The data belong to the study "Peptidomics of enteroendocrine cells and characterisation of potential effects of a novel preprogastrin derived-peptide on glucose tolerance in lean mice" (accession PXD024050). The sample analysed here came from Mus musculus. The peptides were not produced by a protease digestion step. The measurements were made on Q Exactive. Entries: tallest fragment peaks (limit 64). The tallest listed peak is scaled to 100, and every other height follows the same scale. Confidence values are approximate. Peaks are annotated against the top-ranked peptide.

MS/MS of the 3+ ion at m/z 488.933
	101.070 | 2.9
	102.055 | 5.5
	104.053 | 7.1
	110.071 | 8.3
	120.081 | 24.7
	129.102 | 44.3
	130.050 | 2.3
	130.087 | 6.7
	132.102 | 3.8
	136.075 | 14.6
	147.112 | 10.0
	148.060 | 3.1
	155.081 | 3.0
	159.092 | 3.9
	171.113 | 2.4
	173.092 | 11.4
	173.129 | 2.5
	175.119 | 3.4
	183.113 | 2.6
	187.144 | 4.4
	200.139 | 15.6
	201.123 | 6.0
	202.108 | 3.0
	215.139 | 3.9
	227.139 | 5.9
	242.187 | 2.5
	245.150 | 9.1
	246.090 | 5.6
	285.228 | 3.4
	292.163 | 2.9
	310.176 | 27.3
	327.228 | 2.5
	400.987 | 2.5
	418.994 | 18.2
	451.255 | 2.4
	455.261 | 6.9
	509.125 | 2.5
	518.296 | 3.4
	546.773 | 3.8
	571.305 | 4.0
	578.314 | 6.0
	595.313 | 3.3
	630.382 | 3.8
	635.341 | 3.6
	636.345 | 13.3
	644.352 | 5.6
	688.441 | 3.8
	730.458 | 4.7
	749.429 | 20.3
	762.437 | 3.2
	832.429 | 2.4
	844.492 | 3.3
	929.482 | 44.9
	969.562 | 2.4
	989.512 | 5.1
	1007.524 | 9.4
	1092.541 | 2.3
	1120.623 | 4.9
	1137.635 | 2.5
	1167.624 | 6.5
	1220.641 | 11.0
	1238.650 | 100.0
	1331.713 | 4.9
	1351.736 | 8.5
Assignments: 147.112 [y1]; 310.176 [y2]; 595.313 [y5]; 571.305 [y9²⁺]; 1238.650 [y10]; 1351.736 [y11]; 227.139 [b2]; 578.314 [b10²⁺]; 129.102 [y1-H2O]; 130.087 [y1-NH3]; 292.163 [y2-H2O]; 1220.641 [y10-H2O]; 644.352 [int. PFRKD]; 120.081 [immonium F]; 136.075 [immonium Y]
Candidate peptides: {"(+42.01)-ALPFRKDLGDYK": 0.99}
Mods: acetylation on the N-terminus
Calculated monoisotopic mass: 1463.7773 Da
Matched intensity: 48%
Bond coverage: 6 of 11
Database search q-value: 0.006
Protein match: Tropomodulin-3 (Tmod3, Q9JHJ0)
Protein's organism: Mus musculus